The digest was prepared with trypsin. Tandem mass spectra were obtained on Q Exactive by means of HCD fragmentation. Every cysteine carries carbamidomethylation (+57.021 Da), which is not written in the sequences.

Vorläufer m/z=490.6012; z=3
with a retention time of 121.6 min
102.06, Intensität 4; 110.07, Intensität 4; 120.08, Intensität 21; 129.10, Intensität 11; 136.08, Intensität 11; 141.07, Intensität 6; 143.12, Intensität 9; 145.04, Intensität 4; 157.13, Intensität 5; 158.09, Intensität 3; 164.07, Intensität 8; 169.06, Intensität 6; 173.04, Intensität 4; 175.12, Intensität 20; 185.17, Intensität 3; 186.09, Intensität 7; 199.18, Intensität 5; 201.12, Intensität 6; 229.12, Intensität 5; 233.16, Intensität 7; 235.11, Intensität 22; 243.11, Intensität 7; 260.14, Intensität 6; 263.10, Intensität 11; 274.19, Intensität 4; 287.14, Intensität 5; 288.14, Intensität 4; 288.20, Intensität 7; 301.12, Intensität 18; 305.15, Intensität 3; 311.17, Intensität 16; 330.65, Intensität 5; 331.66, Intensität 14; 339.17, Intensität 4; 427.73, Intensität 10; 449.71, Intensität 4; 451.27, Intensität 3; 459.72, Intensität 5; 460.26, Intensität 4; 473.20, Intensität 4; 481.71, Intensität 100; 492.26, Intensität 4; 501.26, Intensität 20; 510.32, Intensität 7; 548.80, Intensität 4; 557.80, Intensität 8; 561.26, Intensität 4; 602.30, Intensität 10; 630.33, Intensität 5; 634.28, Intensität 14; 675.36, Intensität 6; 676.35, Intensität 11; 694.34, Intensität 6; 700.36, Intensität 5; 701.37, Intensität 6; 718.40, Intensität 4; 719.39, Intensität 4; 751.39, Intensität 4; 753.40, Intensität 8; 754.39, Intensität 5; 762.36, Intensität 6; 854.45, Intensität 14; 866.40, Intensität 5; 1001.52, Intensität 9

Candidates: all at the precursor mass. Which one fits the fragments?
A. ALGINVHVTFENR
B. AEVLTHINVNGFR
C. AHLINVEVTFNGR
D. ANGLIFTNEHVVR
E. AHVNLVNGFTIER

ANGLIFTNEHVVR, option D. Matching the b and y ions to the spectrum gives 3 for A, 1 for B, 1 for C, 11 for D and 1 for E.

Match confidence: firm, 99%
Annotation: 175.12 -> y1 +R, 274.19 -> y2 +V, 510.32 -> y4 +HV, 753.40 -> y6 +NE, 854.45 -> y7 +T, 427.73 -> y7^2, 1001.52 -> y8 +F, 501.26 -> y8^2, 557.80 -> y9^2 +I, 186.09 -> b2 +AN, 243.11 -> b3 +G, 492.26 -> y8-18^2, 548.80 -> y9-18^2, 169.06 -> b2-17, 339.17 -> b4-17, 451.27 -> b5-18, 158.09 -> a2, 102.06 -> immonium E, 110.07 -> immonium H, 120.08 -> immonium F